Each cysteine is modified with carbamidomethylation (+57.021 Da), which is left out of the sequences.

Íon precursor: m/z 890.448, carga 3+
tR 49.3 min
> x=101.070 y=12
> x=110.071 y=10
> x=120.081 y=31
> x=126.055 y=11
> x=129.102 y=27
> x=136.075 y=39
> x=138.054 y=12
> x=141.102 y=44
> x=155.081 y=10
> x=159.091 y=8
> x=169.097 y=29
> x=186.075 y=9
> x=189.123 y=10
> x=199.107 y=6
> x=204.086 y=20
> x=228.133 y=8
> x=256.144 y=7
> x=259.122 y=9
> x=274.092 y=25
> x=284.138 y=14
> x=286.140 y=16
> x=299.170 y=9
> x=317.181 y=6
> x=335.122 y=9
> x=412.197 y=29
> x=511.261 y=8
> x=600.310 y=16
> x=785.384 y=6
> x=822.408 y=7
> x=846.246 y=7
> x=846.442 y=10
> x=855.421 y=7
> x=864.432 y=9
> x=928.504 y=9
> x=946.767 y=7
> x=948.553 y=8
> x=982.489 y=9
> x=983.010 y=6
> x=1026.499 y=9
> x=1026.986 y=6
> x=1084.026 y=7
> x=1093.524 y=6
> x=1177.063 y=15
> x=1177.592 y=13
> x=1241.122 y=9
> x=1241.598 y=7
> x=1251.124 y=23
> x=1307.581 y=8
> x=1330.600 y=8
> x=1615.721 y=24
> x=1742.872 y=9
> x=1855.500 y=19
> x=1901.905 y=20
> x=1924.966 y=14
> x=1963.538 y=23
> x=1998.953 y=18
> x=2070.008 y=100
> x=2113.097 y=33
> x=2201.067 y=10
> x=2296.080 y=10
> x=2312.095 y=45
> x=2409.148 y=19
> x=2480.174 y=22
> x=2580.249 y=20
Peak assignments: immonium Q (101.070); immonium F (120.081); a2 (141.102); immonium W (159.091); b2 (169.097); y2 (189.123); y3-H2O (299.170); y3 (317.181); internal-QPW (412.197); internal-PWQV (511.261); y5 (600.310); b9 (948.553); b19-H2O 2+ (1026.499); b19-NH3 2+ (1026.986); b20 2+ (1084.026); b21 2+ (1177.063); b22 2+ (1241.122); y22 2+ (1251.124); y17-H2O (1901.905); b18-NH3 (1924.966); b19 (2070.008); b23 (2580.249)
Peptide matches: {"APPLQSRVVGGFNCEKNSQPWQVA": "low", "APPVQSRIVGGFNCEKNSQPWQVA": "low"}
More than one sequence is compatible with the scan.
Neutral mass: 2668.322 Da

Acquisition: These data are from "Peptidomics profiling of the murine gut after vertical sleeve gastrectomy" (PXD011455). The biological material was derived from Mus musculus. The sample: extract: 80% acetonitrile supernatant, HLB solid phase extraction, reduced and alkylated peptides. The peptides were measured without protease digestion. These spectra were measured on Q Exactive.